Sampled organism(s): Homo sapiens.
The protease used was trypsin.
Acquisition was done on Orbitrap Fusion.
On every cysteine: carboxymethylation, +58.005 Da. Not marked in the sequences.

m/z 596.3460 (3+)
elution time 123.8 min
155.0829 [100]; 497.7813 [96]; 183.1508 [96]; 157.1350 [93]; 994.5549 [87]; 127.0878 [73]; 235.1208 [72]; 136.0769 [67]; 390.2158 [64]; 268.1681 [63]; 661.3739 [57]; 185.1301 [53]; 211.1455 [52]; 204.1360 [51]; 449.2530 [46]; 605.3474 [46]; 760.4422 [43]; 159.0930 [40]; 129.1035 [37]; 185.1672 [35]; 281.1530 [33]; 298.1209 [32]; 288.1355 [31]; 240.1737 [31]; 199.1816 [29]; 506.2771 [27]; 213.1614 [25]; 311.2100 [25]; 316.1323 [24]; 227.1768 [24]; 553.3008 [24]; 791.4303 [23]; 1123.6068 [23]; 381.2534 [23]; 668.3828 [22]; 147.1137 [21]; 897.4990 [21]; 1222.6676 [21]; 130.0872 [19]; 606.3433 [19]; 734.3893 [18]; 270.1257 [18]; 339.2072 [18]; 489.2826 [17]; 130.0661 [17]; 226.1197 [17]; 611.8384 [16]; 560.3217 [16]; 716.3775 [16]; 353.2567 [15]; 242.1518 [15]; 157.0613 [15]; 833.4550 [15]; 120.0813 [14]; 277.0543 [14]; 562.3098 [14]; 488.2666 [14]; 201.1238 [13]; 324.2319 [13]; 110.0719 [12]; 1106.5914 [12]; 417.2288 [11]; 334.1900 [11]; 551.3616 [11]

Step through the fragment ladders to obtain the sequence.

With m/z 596.3460 and charge 3+, the precursor has a neutral mass of 1786.016 Da.

y ions, from the C-terminus, starting at water plus a proton (19.018):
y1 147.1137: +128.0959 = K
y2 204.1360: +57.0223 = G
y3 390.2158: +186.0798 = W
y4 489.2826: +99.0668 = V
y5 560.3217: +71.0391 = A
y6 661.3739: +101.0522 = T
y7 760.4422: +99.0683 = V
y8 897.4990: +137.0568 = H
y9 994.5549: +97.0559 = P
y10 1123.6068: +129.0519 = E
y11 1222.6676: +99.0608 = V
Spacing between the final y ion and MH+: 564.36 = an unassigned stretch

The b series goes from the N-terminus, and its starting value is a proton (1.007):
b2 185.1301: +184.1228 = a gap consistent with A + L/I
b3 242.1518: +57.0217 = G
b4 339.2072: +97.0554 = P

Between the cleavages of b 339.2072 and y 1222.6676, by the precursor mass: 226.16 = possibly L/I + L/I

Sequence with mass gaps: (184.1228 Da)GP(226.16 Da)VEPHVTAVWGK.

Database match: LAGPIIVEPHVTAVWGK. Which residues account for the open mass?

184.1228: LA, 184.121 by calculation
226.16: II, 226.168 by calculation
Peptide mass: 1786.014 Da (calculated).

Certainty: 99%
Ion assignments:
* 147.1137 = y1
* 204.1360 = y2
* 390.2158 = y3
* 489.2826 = y4
* 560.3217 = y5
* 661.3739 = y6
* 760.4422 = y7
* 897.4990 = y8
* 449.2530 = y8²⁺
* 994.5549 = y9
* 497.7813 = y9²⁺
* 1123.6068 = y10
* 562.3098 = y10²⁺
* 1222.6676 = y11
* 611.8384 = y11²⁺
* 668.3828 = y12²⁺
* 185.1301 = b2
* 242.1518 = b3
* 339.2072 = b4
* 129.1035 = y1-H2O
* 130.0872 = y1-NH3
* 553.3008 = y10-H2O²⁺
* 157.1350 = a2
* 311.2100 = a4
* 127.0878 = GP-CO internal
* 155.0829 = GP internal
* 183.1508 = PI-CO internal
* 185.1672 = IV-CO internal
* 199.1816 = II-CO internal
* 201.1238 = VT internal
* 211.1455 = PI internal
* 213.1614 = IV internal
* 226.1197 = AGP internal
* 227.1768 = II internal
* 235.1208 = PH internal
* 268.1681 = GPI internal
* 324.2319 = PII internal
* 334.1900 = PHV internal
* 381.2534 = GPII internal
* 506.2771 = PHVTA internal
* 605.3474 = PHVTAV internal
* 110.0719 = immonium H
* 159.0930 = immonium W